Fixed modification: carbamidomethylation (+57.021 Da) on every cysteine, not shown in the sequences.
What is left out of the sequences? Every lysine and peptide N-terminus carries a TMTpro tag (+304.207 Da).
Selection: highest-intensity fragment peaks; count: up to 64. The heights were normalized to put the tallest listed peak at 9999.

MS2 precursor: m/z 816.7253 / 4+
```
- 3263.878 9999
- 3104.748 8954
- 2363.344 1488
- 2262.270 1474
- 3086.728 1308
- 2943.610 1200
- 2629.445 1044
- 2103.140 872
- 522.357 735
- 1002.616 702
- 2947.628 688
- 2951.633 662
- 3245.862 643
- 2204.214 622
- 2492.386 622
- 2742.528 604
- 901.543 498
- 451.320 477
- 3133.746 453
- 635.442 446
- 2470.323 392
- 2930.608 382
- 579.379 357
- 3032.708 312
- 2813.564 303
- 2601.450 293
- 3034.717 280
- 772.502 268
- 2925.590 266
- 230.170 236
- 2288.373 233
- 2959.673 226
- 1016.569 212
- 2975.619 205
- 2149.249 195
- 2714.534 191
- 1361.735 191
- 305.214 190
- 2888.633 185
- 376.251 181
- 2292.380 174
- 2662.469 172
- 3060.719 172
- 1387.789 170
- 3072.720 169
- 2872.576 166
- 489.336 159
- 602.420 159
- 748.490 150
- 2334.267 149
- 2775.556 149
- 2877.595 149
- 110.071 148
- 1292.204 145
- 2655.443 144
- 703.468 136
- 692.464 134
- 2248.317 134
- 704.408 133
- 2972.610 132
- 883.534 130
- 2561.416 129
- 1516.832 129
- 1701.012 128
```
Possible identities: {"ALLTLADGGRDESLKVDEHLAK": "very strong"}
Chemical formula: C125[13C]21H246N32[15N]6O44
Theoretical neutral mass: 3262.8707 Da
Mass error: +0.4 ppm
Cleavages seen: 14 of 21
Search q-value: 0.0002
From protein: Annexin A3 (Anxa3, P14669)
Location: 156-177
Neutral mass: 3262.872 Da
Peak identities: precursor (3263.878), b17 (2363.344), y15 (2262.270), b19 (2629.445), y2 (522.357), b7 (1002.616), b18 (2492.386), b20 (2742.528), y5 (901.543), y1 (451.320), y3 (635.442), b21 (2813.564), a19 (2601.450), y4 (772.502), y6 (1016.569), b15 (2149.249), a20 (2714.534), cleaved tag (305.214), y21 (2888.633), b1 (376.251), y19 (2662.469), b11 (1387.789), b2 (489.336), b3 (602.420), y20 (2775.556), imm. H (110.071), b4 (703.468), b16 (2248.317), y5-H2O (883.534), y18 (2561.416), b12 (1516.832)

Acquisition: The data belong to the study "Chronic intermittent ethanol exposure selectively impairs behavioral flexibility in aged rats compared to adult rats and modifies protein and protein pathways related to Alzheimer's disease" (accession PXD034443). The specimen is from Rattus norvegicus. Hippocampus homogenized in 8 M urea/HEPES by sonication, reduced with TCEP, alkylated with iodoacetamide, trypsin digested; TMTpro labelled, fractionated, phosphopeptides enriched for phospho runs; analysed on Q Exactive HF. Experimental condition: material: hippocampus; time: aged (70 weeks old at start); tmt mix: ethanol gavage and water gavage rats; fraction: 6. Enzymatic digestion was performed using trypsin. The measurements were made on Q Exactive HF.